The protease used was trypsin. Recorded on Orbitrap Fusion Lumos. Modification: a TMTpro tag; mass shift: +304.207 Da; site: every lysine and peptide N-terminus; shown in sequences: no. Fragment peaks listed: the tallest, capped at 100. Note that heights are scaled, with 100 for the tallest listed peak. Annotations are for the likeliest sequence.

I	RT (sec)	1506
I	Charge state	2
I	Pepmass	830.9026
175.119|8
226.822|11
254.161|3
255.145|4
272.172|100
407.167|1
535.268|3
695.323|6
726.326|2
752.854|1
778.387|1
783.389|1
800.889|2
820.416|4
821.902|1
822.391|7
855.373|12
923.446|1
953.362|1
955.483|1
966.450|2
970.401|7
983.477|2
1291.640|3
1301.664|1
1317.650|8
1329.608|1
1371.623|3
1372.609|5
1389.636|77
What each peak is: 175.119 (y1); 254.161 (y2-H2O); 255.145 (y2-NH3); 272.172 (y2); 407.167 (PGHD internal); 535.268 (b2); 695.323 (b9^2+); 820.416 (b4); 821.902 (p-H2O^2+); 822.391 (p-NH3^2+); 955.483 (a5); 966.450 (b5-NH3); 983.477 (b5); 1371.623 (b9-H2O); 1372.609 (b9-NH3); 1389.636 (b9)
ID: DDERYPGHDPR
ID confidence: confident, 99%
Runners-up: none found
Mods: only the fixed ones
Formula: C64[13C]7H106N20[15N]2O24
Theoretical neutral mass: 1659.7926 Da
Error: -1.2 ppm
Explained intensity: 81%
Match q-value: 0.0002
Order taken from the database: D1-D2, E3-R4, P6-D9